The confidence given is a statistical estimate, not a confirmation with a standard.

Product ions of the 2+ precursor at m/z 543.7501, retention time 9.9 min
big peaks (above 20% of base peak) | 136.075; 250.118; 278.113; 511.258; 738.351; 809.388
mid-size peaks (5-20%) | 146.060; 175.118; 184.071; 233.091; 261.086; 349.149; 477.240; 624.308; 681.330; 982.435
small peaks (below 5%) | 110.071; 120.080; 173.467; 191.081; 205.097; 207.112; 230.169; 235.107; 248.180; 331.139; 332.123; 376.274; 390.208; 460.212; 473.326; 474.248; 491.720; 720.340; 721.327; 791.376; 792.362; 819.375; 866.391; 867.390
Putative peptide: NYAGGFSGSAR, 0.99
Precursor mass error: -3.1 ppm | Matched intensity: 78% | Backbone bonds with an ion: 7 of 10 | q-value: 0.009 | Organism: Chaetomium thermophilum
Peak labels:
* 120.080 = immonium F
* 136.075 = immonium Y
* 175.118 = y1
* 205.097 = GF internal
* 207.112 = YA-CO internal
* 235.107 = YA internal
* 250.118 = a2
* 261.086 = b2-NH3
* 278.113 = b2
* 331.139 = b3-H2O
* 332.123 = b3-NH3
* 349.149 = b3
* 390.208 = y4
* 460.212 = y5-NH3
* 477.240 = y5
* 624.308 = y6
* 681.330 = y7
* 720.340 = y8-H2O
* 721.327 = y8-NH3
* 738.351 = y8
* 791.376 = y9-H2O
* 792.362 = y9-NH3
* 809.388 = y9

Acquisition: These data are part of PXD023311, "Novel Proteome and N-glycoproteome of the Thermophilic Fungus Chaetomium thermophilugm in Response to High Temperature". Species sampled: Thermochaetoides thermophila. Recorded for this sample: strain: CGMCC 3.17990; material: mycelium; medium: CCM medium; time: 3 days growth; temperature: 30, 50 and 55 °C mixed in one TMT set; fraction: 10. Peptides were produced with trypsin as the protease. Setup: Q Exactive Plus, HCD.